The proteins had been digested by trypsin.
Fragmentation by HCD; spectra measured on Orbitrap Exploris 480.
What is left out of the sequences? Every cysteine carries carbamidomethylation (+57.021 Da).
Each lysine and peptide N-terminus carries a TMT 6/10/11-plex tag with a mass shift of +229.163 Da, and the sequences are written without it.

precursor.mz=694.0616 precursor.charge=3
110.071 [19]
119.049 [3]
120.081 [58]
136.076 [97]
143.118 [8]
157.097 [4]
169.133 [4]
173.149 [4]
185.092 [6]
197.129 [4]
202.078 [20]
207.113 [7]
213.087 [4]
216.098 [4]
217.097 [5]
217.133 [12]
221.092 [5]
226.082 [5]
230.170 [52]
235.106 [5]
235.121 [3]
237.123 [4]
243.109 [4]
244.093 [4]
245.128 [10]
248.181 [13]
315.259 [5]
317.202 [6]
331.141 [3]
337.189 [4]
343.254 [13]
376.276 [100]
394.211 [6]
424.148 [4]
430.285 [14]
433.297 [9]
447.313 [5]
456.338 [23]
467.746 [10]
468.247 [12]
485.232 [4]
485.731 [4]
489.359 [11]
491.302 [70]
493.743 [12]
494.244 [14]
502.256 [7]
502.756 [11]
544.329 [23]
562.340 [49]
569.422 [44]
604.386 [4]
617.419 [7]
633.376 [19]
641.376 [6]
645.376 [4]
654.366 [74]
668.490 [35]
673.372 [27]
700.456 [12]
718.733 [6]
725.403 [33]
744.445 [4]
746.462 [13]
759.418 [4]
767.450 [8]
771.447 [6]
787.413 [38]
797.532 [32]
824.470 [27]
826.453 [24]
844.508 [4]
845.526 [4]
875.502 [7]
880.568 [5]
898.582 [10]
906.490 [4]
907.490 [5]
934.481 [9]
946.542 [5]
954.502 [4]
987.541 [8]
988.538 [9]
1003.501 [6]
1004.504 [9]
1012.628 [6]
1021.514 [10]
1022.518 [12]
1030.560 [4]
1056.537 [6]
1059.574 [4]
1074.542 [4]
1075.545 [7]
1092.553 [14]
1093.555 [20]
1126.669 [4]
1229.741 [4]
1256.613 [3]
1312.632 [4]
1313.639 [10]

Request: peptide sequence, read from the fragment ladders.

The precursor at m/z 694.0616 with charge 3+ has a neutral mass of 2079.163 Da.

y series | from C-terminus | start H2O + H+ (19.018):
y1 376.276: +357.258 = K(+229.16)
y2 491.302: +115.026 = D
y3 562.340: +71.038 = A
y4 725.403: +163.063 = Y
y5 826.453: +101.050 = T
y6 954.502: +128.049 = Q
Delta mass, final y ion to intact peptide (MH+): 1125.67 = an open gap

Start at 1.007 (a proton) and follow the b series from the N-terminus:
b1 343.254: +342.247 = L/I with the terminal +229.16
b2 456.338: +113.084 = L/I
b3 569.422: +113.084 = L/I
b4 668.490: +99.068 = V
b5 797.532: +129.042 = E
b6 898.582: +101.050 = T
b7 1012.628: +114.046 = N
b8 1126.669: +114.041 = N

LIIVETNNQTYADK is the matched peptide, and its calculated mass is 2079.162 Da. The ladders do not distinguish L from I.

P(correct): 99%
Peak labels:
376.276 → y1
491.302 → y2
562.340 → y3
725.403 → y4
826.453 → y5
954.502 → y6
343.254 → b1
456.338 → b2
569.422 → b3
668.490 → b4
797.532 → b5
898.582 → b6
1012.628 → b7
1126.669 → b8
544.329 → y3-H2O
880.568 → b6-H2O
315.259 → a1
207.113 → int YA-CO
216.098 → int TN
235.106 → int YA
243.109 → int NQ
136.076 → Y immonium
230.170 → cleaved tag